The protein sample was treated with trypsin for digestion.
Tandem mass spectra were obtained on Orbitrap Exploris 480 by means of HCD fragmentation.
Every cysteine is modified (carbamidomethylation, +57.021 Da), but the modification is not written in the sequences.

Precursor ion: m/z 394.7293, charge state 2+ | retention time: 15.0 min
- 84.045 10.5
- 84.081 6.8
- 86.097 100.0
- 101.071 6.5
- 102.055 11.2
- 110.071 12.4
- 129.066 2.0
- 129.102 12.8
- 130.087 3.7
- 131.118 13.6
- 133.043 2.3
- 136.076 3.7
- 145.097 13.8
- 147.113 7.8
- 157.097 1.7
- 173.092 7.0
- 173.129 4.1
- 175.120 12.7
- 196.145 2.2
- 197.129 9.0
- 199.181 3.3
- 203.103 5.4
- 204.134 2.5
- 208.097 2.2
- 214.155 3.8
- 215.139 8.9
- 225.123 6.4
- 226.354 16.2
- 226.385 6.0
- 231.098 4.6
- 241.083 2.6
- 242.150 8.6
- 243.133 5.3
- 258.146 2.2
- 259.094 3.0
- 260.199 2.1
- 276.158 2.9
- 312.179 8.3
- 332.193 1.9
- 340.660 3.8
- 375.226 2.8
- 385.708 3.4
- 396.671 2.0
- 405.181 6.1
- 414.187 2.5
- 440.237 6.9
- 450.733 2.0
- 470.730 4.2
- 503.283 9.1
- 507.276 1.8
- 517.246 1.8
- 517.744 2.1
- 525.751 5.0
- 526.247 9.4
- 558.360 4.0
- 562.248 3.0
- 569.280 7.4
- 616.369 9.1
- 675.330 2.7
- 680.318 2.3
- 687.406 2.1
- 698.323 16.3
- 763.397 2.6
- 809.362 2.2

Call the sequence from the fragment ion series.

Precursor m/z 394.7293, charge 2+, neutral mass 787.444 Da.

From the C-terminus, the y series, with water plus one proton (19.018) as its origin:
y1 147.113: +128.095 = K
y2 276.158: +129.045 = E
y3 375.226: +99.068 = V
y(n) 503.283: +128.057 = a gap, perhaps Q, or A + G
y(n) 616.369: +113.086 = L/I
y(n) 687.406: +71.037 = A
From the final y ion to the full peptide (MH+): 101.05 = T

Result: TAL(128.057 Da)VEK, incomplete where a mass is shown. Any L could be I.

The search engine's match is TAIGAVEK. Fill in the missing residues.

128.057 = GA (calculated 128.059)
Calculated mass 787.444 Da; observed 787.444 Da.

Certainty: almost certain, 98%
Annotation: immonium E-H2O 84.045, immonium K-NH3 84.081, immonium L/I 86.097, immonium E 102.055, y1-H2O+ 129.102, y1-NH3+ 130.087, a2+ 145.097, y1+ 147.113, b2+ 173.092, internal AIG 242.150, y2-H2O+ 258.146, y2+ 276.158, y3+ 375.226, y5+ 503.283, y6+ 616.369, y7+ 687.406